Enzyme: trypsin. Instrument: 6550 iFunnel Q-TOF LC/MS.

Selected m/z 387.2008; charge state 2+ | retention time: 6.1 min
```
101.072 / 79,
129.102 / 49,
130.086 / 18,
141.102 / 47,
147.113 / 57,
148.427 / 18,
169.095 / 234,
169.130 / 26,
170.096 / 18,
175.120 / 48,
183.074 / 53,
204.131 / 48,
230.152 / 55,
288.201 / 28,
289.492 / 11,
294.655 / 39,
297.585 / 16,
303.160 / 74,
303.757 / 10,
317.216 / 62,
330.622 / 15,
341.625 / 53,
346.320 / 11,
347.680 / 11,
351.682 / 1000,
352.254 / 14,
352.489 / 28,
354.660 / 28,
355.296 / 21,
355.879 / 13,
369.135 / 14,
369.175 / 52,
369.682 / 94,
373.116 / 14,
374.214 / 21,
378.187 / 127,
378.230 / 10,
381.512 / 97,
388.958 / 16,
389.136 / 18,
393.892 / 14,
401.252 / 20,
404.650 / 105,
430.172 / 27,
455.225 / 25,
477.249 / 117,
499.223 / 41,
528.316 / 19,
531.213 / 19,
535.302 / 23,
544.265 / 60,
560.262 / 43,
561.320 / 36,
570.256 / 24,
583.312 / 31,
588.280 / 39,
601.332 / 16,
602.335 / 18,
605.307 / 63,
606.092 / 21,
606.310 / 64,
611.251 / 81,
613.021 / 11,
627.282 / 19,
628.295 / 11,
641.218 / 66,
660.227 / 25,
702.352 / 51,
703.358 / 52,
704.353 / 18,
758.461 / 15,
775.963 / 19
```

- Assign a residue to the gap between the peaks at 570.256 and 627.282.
  That is a gap of 57.026, so it matches glycine (G) (residue mass 57.021).

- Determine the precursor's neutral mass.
  A neutral mass of 772.387 Da follows from (m/z − 1.00728) × 2.

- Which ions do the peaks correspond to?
  147.113 = y1 | 204.131 = y2 | 317.216 = y3 | 477.249 = y4 | 605.307 = y5 | 303.160 = y5(2+) | 702.352 = y6 | 351.682 = y6(2+) | 169.095 = b2 | 570.256 = b5 | 627.282 = b6 | 129.102 = y1-H2O | 130.086 = y1-NH3 | 588.280 = y5-NH3 | 141.102 = a2 | 101.072 = imm(Q)

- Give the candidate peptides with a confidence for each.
  #1 APQC[+57.0215]LGK (99%)

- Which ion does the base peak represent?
  It is y6(2+) at m/z 351.682: the last 6 residues (PQCLGK), charge 2+.

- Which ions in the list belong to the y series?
  y1, y2, y3, y4, y5 and y6.